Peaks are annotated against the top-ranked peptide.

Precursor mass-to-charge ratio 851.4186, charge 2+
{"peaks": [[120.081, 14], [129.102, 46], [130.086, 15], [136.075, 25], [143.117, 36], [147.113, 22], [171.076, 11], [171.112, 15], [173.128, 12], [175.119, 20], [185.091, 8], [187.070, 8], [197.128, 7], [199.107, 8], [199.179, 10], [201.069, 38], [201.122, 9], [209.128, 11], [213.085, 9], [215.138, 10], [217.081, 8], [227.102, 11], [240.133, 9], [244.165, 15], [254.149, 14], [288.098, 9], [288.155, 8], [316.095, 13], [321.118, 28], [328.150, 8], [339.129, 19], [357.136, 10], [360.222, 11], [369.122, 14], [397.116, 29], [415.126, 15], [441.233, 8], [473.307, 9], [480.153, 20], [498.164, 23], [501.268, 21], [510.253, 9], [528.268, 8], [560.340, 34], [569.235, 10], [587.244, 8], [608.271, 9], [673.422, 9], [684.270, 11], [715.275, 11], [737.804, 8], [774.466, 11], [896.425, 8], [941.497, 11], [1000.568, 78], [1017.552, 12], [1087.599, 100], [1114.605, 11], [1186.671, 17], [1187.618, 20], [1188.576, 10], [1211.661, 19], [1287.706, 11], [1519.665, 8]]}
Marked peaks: y1 147.113, y3 360.222, y4 473.307, y5 560.340, y6 673.422, y7 774.466, y9 1000.568, y10 1087.599, y11 1186.671, y12 1287.706, b2 187.070, b3 415.126, y1-18 129.102, y1-17 130.086, b3-18 397.116, b4-18 498.164, b6-18 684.270, internal-TVS 288.155, internal-PET 328.150, internal-PETI 441.233, internal-PETIS 528.268
Proposed sequence: EGC[Nethylmaleimide]TVSPETISLNVK, 0.99
PTMs: N-ethylmaleimide on C3 | Chemical formula: C72H120N18O27S | Matched intensity: 45% | Backbone bonds with an ion: 11 of 14 | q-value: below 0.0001 | Protein: Dynamin-like GTPase OPA1, mitochondrial (Opa1, Q2TA68) | Position in protein: 373-387 | Protein's organism: Rattus norvegicus | Residues the ladder does not order: E1-G2, P7-E8, N13-V14

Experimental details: Species: Rattus norvegicus. Sample conditions: material: cardiac mitochondria; treatment: ex vivo ischemia-reperfusion; medium: hyperglycemic Krebs-Henseleit buffer. The proteins underwent trypsin digestion. What were the spectra measured on? Q Exactive HF.